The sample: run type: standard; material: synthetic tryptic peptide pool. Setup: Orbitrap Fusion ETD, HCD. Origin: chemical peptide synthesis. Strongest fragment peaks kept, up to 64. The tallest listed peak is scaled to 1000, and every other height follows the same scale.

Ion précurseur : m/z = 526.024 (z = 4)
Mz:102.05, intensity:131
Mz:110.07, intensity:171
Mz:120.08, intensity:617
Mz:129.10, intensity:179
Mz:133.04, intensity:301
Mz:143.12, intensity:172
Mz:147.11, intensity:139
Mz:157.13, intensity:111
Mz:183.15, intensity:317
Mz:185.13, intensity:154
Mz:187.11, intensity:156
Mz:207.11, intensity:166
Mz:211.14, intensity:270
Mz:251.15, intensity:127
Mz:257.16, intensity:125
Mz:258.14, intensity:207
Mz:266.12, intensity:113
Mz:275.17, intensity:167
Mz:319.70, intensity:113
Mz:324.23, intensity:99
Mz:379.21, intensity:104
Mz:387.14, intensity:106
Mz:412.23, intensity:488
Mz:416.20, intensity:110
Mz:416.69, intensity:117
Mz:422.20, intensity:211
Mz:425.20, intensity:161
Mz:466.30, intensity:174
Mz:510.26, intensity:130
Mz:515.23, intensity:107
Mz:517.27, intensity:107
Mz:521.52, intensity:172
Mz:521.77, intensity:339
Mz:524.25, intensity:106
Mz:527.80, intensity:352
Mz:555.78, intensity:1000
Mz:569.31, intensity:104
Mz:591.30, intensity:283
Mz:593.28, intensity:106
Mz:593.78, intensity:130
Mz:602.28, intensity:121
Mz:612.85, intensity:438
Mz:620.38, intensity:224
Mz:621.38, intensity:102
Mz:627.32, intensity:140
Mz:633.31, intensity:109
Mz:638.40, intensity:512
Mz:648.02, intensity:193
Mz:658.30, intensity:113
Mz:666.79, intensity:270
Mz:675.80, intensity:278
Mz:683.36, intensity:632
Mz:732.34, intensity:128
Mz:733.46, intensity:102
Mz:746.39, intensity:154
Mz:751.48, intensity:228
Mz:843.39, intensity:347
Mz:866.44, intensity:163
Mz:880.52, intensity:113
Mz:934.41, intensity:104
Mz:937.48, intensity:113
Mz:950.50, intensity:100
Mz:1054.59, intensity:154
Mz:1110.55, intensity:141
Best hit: PEC[Carbamidomethyl]KQSFGLSSELLLHQK [99%]
Calculated mass: 2100.0674 Da
Bonds covered: 11 of 17
Cleavage: one end was not made by the enzyme
Fragment assignments:
147.11: y_1
275.17: y_2
412.23: y_3
638.40: y_5
319.70: y_5++
751.48: y_6
880.52: y_7
1054.59: y_9
527.80: y_9++
612.85: y_11++
387.14: b_3
515.23: b_4
934.41: b_8
524.25: b_9++
675.80: b_12++
732.34: b_13++
129.10: y_1-H2O
257.16: y_2-H2O
258.14: y_2-NH3
621.38: y_5-NH3
602.28: b_11-H2O++
666.79: b_12-H2O++
521.52: parent-H2O++++
521.77: parent-NH3++++
251.15: internal LH
266.12: internal HQ
379.21: internal LHQ
102.05: imm E
110.07: imm H
120.08: imm F
133.04: imm C(cam)